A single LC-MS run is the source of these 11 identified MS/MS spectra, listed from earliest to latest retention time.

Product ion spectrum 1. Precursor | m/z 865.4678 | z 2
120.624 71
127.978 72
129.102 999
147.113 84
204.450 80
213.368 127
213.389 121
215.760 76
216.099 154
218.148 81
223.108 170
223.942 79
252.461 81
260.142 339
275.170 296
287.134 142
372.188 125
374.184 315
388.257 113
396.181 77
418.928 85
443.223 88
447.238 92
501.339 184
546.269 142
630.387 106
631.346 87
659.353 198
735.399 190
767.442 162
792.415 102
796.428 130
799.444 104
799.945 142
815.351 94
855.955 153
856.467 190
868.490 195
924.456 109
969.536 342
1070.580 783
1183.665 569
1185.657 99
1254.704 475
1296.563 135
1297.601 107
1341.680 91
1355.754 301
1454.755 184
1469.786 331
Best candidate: MKNTALTTTHELLGAK isolated at M+1 0.99
Theoretical neutral mass: 1727.9240 Da; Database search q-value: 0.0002
Identified fragments: 129.102 is y1-18, 147.113 is y1, 216.099 is internal-NT, 218.148 is y2, 260.142 is b2, 275.170 is y3, 287.134 is internal-NTA, 374.184 is b3, 388.257 is y4, 501.339 is y5, 546.269 is b5, 630.387 is y6, 659.353 is b6, 735.399 is y14^2+, 767.442 is y7, 799.444 is y15^2+, 799.945 is y15^2+ isotope, 855.955 is prec-18^2+, 868.490 is y8, 969.536 is y9, 1070.580 is y10, 1183.665 is y11, 1254.704 is y12, 1341.680 is b12, 1355.754 is y13, 1454.755 is b13, 1469.786 is y14

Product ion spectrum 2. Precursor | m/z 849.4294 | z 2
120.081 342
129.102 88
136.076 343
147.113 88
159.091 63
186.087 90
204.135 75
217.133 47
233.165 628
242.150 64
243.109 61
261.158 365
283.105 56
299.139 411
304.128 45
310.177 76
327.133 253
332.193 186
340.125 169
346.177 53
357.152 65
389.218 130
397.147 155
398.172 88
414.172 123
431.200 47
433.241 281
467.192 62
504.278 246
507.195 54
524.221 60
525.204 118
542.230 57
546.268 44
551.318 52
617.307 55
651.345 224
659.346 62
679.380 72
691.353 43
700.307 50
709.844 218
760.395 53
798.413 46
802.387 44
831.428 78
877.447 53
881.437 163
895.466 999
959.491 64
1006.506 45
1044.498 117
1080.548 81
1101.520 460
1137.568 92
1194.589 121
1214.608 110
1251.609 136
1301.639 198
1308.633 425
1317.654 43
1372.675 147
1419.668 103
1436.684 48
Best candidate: FIQGGGGGQPFFATAGGK isolated at M+1 0.99
Theoretical neutral mass: 1695.8369 Da; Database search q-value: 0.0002
Identified fragments: 120.081 is imm. F, 129.102 is y1-18, 147.113 is y1, 186.087 is internal-QG, 204.135 is y2, 233.165 is a2, 242.150 is internal-IQ, 243.109 is internal-QGG, 261.158 is b2, 332.193 is y4, 389.218 is b3, 433.241 is y5, 504.278 is y6, 617.307 is b7, 651.345 is y7, 709.844 is y16-18^2+, 798.413 is y8, 802.387 is b9, 895.466 is y9, 1006.506 is y10-17, 1080.548 is y11, 1137.568 is y12, 1194.589 is y13, 1251.609 is y14, 1308.633 is y15, 1419.668 is b15-17, 1436.684 is b15

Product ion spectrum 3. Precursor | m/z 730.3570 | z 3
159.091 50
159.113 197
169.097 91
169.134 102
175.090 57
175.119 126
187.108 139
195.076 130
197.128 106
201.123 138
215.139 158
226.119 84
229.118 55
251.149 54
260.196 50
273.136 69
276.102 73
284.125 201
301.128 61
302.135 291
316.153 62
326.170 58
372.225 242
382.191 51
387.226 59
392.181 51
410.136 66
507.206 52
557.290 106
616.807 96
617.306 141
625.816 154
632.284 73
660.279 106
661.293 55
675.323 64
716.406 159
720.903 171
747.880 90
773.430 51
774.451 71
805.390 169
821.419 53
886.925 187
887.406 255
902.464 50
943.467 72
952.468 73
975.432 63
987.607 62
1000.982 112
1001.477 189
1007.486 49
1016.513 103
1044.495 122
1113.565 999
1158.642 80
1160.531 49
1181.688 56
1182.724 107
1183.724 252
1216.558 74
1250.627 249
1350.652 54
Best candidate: VSDLYDMIHPNADNNLTVR isolated at M+2 0.99
Theoretical neutral mass: 2186.0426 Da; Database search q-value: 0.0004
Identified fragments: 159.113 is a2, 169.097 is b2-18, 175.119 is y1, 187.108 is b2, 197.128 is internal-LT-18, 201.123 is internal-TV, 215.139 is internal-LT, 229.118 is internal-DL, 251.149 is internal-IH, 284.125 is b3-18, 302.135 is b3, 316.153 is internal-SDL, 382.191 is internal-MIH, 392.181 is internal-DLY, 410.136 is internal-YDM, 507.206 is internal-DLYD, 557.290 is y10^2+, 616.807 is y11-18^2+, 617.306 is y11-17^2+, 625.816 is y11^2+, 716.406 is y6, 747.880 is y13^2+, 805.390 is y14^2+, 886.925 is y15^2+, 902.464 is y8, 943.467 is y16^2+, 1000.982 is y17^2+, 1001.477 is y17^2+ isotope, 1016.513 is y9, 1044.495 is y18^2+, 1113.565 is y10, 1250.627 is y11

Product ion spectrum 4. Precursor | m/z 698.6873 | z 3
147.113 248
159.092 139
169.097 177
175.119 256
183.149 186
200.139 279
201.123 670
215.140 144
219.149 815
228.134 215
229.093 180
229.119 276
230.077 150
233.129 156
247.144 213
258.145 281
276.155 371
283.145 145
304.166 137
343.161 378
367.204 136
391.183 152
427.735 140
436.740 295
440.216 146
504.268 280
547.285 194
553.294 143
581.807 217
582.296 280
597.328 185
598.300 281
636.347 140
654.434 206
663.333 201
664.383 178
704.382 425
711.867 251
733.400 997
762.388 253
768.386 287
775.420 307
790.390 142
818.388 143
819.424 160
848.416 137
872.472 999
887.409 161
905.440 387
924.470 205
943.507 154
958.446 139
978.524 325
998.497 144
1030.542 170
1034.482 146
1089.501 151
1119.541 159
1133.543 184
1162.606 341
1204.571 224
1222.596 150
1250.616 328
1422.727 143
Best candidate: VFGLE[+14.0157]HFGYSAPATVLDEK 0.85
Theoretical neutral mass: 2093.0470 Da; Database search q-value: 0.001
Identified fragments: 147.113 is y1, 219.149 is a2, 247.144 is b2, 258.145 is y2-18, 276.155 is y2, 304.166 is b3, 391.183 is y3, 427.735 is y8-18^2+, 436.740 is y8^2+, 504.268 is y4, 597.328 is internal-PATVLD, 704.382 is y6, 775.420 is y7, 872.472 is y8, 924.470 is y17^2+, 943.507 is y9, 1030.542 is y10, 1133.543 is b10-18, 1204.571 is b11-18, 1222.596 is b11, 1250.616 is y12

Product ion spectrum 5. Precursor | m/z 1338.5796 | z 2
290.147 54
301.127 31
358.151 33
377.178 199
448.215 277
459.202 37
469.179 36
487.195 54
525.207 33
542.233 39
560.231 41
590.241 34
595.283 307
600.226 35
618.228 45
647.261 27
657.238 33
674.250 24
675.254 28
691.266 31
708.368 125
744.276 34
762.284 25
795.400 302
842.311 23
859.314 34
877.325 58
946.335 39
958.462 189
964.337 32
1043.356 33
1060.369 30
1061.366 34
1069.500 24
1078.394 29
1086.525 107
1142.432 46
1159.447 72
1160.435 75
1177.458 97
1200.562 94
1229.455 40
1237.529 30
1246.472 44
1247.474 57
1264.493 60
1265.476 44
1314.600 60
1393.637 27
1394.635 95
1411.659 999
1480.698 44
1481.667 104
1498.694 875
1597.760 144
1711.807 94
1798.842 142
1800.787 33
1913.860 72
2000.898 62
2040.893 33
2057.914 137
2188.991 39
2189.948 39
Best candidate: GGWGEMGSDSNVSPNNQYSLFASDR isolated at M+1 0.99
Theoretical neutral mass: 2674.1354 Da; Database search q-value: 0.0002
Identified fragments: 290.147 is y2, 301.127 is b3, 358.151 is b4, 377.178 is y3, 448.215 is y4, 459.202 is a5, 469.179 is b5-18, 487.195 is b5, 590.241 is a6, 595.283 is y5, 600.226 is b6-18, 618.228 is b6, 647.261 is a7, 657.238 is b7-18, 675.254 is b7, 708.368 is y6, 744.276 is b8-18, 762.284 is b8, 795.400 is y7, 859.314 is b9-18, 877.325 is b9, 946.335 is b10-18, 958.462 is y8, 964.337 is b10, 1060.369 is b11-18, 1061.366 is b11-17, 1069.500 is y9-17, 1078.394 is b11, 1086.525 is y9, 1159.447 is b12-18, 1160.435 is b12-17, 1177.458 is b12, 1200.562 is y10, 1246.472 is b13-18, 1247.474 is b13-17, 1264.493 is b13, 1314.600 is y11, 1393.637 is y12-18, 1394.635 is y12-17, 1411.659 is y12, 1480.698 is y13-18, 1481.667 is y13-17, 1498.694 is y13, 1597.760 is y14, 1711.807 is y15, 1798.842 is y16, 1913.860 is y17, 2000.898 is y18, 2040.893 is y19-17, 2057.914 is y19

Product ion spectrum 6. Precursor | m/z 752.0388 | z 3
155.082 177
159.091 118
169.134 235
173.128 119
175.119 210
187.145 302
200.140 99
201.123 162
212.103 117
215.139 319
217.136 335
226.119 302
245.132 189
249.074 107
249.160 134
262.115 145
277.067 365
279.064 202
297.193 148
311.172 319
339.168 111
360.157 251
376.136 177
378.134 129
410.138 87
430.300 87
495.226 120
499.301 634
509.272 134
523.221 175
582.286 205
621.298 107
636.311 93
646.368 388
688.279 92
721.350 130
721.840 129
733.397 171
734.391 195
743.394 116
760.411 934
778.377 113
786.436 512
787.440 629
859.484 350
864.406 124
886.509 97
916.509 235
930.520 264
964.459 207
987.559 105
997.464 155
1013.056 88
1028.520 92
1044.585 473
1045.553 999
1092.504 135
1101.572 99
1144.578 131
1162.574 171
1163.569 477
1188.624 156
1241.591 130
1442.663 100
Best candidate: IMDYINSGNTVDAVNFPNIR isolated at M+1 0.95
Theoretical neutral mass: 2252.0896 Da; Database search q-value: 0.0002
Identified fragments: 175.119 is y1, 217.136 is a2, 245.132 is b2, 360.157 is b3, 410.138 is internal-MDY, 495.226 is a4, 499.301 is y4, 523.221 is b4, 636.311 is b5, 646.368 is y5, 743.394 is y6-17, 760.411 is y6, 859.484 is y7, 930.520 is y8, 1028.520 is y9-17, 1045.553 is y9

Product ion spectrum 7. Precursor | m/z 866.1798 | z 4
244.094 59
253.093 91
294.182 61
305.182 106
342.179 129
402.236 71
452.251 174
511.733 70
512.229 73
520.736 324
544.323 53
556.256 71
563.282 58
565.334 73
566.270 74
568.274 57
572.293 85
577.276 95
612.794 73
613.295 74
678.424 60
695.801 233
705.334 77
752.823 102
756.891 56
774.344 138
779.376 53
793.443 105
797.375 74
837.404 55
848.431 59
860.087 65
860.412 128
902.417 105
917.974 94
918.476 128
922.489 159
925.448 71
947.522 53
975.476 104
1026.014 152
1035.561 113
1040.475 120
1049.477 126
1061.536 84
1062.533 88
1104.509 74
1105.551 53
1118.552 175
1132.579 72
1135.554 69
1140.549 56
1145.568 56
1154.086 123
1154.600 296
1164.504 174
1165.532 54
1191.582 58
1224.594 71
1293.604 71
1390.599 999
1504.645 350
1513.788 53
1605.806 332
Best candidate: DHKTDSIQDLANATDTKPTDQELEDLIFASK isolated at M+2 0.99
Theoretical neutral mass: 3458.6689 Da; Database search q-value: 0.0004
Identified fragments: 244.094 is internal-QD, 253.093 is b2, 305.182 is y3, 452.251 is y4, 511.733 is b9-18^2+, 512.229 is b9-17^2+, 520.736 is b9^2+, 565.334 is y5, 568.274 is b10-18^2+, 577.276 is b10^2+, 612.794 is b11^2+, 613.295 is b11^2+ isotope, 678.424 is y6, 705.334 is b13^2+, 779.376 is b7-18, 793.443 is y7, 797.375 is b7, 917.974 is y16^2+, 918.476 is y16^2+ isotope, 922.489 is y8, 925.448 is b8, 975.476 is y17^2+, 1026.014 is y18^2+, 1035.561 is y9, 1040.475 is b9, 1061.536 is y19^2+, 1118.552 is y20^2+, 1135.554 is b10-18, 1145.568 is y21-17^2+, 1154.086 is y21^2+, 1224.594 is b11, 1605.806 is y14

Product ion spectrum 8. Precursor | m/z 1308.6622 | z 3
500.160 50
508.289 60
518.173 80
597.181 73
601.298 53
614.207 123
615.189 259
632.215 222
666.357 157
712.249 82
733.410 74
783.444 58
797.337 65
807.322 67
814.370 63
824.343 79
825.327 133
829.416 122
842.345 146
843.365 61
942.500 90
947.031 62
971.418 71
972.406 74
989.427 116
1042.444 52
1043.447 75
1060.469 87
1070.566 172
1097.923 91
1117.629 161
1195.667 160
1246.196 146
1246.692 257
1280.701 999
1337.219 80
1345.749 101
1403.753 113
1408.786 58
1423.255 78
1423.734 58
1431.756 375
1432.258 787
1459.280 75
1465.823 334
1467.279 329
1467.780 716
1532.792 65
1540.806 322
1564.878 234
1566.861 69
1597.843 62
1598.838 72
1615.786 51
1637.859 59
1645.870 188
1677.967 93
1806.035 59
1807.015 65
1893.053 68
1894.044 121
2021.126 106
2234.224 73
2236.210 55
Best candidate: TDADDNPIFAGDQATGVNVQSGAIVGKPIGALYGTSFVR isolated at M+2 0.99
Theoretical neutral mass: 3920.9545 Da; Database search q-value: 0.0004
Identified fragments: 500.160 is b5-18, 508.289 is y4, 518.173 is b5, 601.298 is internal-PIFAGD, 614.207 is b6-18, 615.189 is b6-17, 632.215 is b6, 666.357 is y6, 712.249 is b7-17, 733.410 is y14^2+, 824.343 is b8-18, 825.327 is b8-17, 829.416 is y7, 842.345 is b8, 942.500 is y8, 947.031 is y19^2+, 971.418 is b9-18, 972.406 is b9-17, 989.427 is b9, 1042.444 is b10-18, 1043.447 is b10-17, 1060.469 is b10, 1070.566 is y10, 1117.629 is y22^2+, 1195.667 is y24^2+, 1246.196 is y25^2+, 1246.692 is y25^2+ isotope, 1280.701 is y12, 1337.219 is y27-17^2+, 1345.749 is y27^2+, 1408.786 is y13, 1423.255 is y29-17^2+, 1431.756 is y29^2+, 1432.258 is y29^2+ isotope, 1465.823 is y14, 1467.279 is y30^2+, 1467.780 is y30^2+ isotope, 1540.806 is y31^2+, 1564.878 is y15, 1645.870 is y33^2+, 1677.967 is y16, 1806.035 is y18, 1893.053 is y19, 1894.044 is y19 isotope, 2021.126 is y20, 2234.224 is y22

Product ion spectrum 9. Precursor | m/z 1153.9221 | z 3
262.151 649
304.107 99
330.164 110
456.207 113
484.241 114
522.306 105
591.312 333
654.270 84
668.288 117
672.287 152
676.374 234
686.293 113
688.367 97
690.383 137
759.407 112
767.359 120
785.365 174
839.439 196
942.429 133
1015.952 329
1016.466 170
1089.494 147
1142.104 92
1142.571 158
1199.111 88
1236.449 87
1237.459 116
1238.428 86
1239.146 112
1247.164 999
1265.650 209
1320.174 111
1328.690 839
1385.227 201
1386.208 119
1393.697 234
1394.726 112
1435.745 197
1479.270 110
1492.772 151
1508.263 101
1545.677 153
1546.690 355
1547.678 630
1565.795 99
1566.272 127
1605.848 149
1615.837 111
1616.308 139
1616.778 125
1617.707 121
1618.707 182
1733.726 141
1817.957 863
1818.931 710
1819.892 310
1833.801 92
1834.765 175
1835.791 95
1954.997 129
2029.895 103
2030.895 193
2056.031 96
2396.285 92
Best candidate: VETDGSTIYPLNITHPDIVQGNYQLVTLDSR isolated at M+1 0.99
Theoretical neutral mass: 3457.7365 Da; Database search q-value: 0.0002
Identified fragments: 262.151 is y2, 330.164 is b3, 591.312 is y5, 672.287 is b7-18, 676.374 is internal-PLNITH, 690.383 is y6, 785.365 is b8-18, 1142.104 is y20^2+, 1247.164 is y22^2+, 1265.650 is y11, 1320.174 is y23-17^2+, 1328.690 is y23^2+, 1385.227 is y24^2+, 1393.697 is y12, 1435.745 is y25^2+, 1479.270 is y26^2+, 1492.772 is y13, 1605.848 is y14, 1615.837 is y29^2+, 1817.957 is y16, 1954.997 is y17, 2056.031 is y18, 2396.285 is y21

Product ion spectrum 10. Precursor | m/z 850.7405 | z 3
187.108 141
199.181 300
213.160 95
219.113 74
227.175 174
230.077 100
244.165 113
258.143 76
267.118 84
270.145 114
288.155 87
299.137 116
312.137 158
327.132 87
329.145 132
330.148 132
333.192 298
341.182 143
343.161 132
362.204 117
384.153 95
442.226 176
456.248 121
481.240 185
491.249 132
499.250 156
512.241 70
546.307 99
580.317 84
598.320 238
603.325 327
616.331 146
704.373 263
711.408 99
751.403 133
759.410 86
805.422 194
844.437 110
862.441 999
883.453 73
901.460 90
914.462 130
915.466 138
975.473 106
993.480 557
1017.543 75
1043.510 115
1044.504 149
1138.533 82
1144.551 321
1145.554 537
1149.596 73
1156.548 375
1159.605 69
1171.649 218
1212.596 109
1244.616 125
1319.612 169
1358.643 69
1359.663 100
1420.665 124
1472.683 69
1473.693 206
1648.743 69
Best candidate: SVTATGVIGDPMTYYMGTTGGGVWK isolated at M+1 0.99
Theoretical neutral mass: 2548.1978 Da; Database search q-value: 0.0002
Identified fragments: 187.108 is b2, 213.160 is internal-VI, 258.143 is internal-TGV, 270.145 is b3-18, 288.155 is b3, 299.137 is internal-YY-28, 312.137 is internal-PMT-18, 327.132 is internal-YY, 330.148 is internal-PMT, 333.192 is y2, 341.182 is b4-18, 442.226 is b5-18, 499.250 is b6-18, 546.307 is y5, 598.320 is b7-18, 603.325 is y6, 616.331 is b7, 704.373 is y7, 711.408 is b8-18, 805.422 is y8, 844.437 is y9-18, 862.441 is y9, 883.453 is b10-18, 901.460 is b10, 975.473 is y10-18, 993.480 is y10, 1138.533 is y11-18, 1156.548 is y11, 1212.596 is b13-18, 1319.612 is y12, 1420.665 is y13, 1648.743 is y15

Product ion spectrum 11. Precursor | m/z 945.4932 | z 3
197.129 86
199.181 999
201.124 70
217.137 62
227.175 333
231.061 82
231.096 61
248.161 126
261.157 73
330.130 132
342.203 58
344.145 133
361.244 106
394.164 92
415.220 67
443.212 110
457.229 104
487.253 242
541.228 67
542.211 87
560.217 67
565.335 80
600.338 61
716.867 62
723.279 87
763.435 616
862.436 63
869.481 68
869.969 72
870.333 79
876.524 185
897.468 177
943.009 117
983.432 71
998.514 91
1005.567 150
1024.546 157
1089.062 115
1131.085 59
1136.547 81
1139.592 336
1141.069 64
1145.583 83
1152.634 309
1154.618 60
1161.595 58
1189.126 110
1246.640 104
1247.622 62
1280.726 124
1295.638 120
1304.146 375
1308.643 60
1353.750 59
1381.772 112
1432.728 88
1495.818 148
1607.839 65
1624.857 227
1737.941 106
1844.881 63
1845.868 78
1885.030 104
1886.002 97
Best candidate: LLN[+0.9840]DVTEYFIENTKFELPTGFLTK isolated at M+1 0.90
Theoretical neutral mass: 2832.4473 Da
Identified fragments: 199.181 is a2, 201.124 is internal-VT, 227.175 is b2, 231.061 is internal-N[+0.9840]D, 231.096 is internal-TE, 248.161 is y2, 330.130 is internal-N[+0.9840]DV, 342.203 is b3, 344.145 is internal-LN[+0.9840]D, 361.244 is y3, 394.164 is internal-TEY, 443.212 is internal-LN[+0.9840]DV, 457.229 is b4, 487.253 is internal-FELP, 541.228 is internal-TEYF, 565.335 is y5, 763.435 is y7, 869.481 is y15^2+, 876.524 is y8, 943.009 is y16^2+, 1005.567 is y9, 1024.546 is y17^2+, 1089.062 is y18^2+, 1131.085 is y19-17^2+, 1139.592 is y19^2+, 1152.634 is y10, 1189.126 is y20^2+, 1246.640 is y21^2+, 1280.726 is y11, 1295.638 is y22-17^2+, 1304.146 is y22^2+, 1381.772 is y12, 1495.818 is y13, 1607.839 is y14-17, 1624.857 is y14, 1737.941 is y15, 1885.030 is y16

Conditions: Origin (species): Maribacter sp. MAR_2009_72. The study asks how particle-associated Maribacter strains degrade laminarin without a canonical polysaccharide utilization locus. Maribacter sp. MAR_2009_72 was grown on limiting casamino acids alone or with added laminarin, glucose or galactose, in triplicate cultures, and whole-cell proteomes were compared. The sample: strain: MAR_2009_72 (DSM 29384); material: cells; medium: HaHa_100V with 0.3 g/L casamino acids; treatment: galactose; dose: 2 g/L; time: harvest at OD600 0.25. Digestion: trypsin. Fragment spectra were generated by HCD and measured on Q Exactive HF.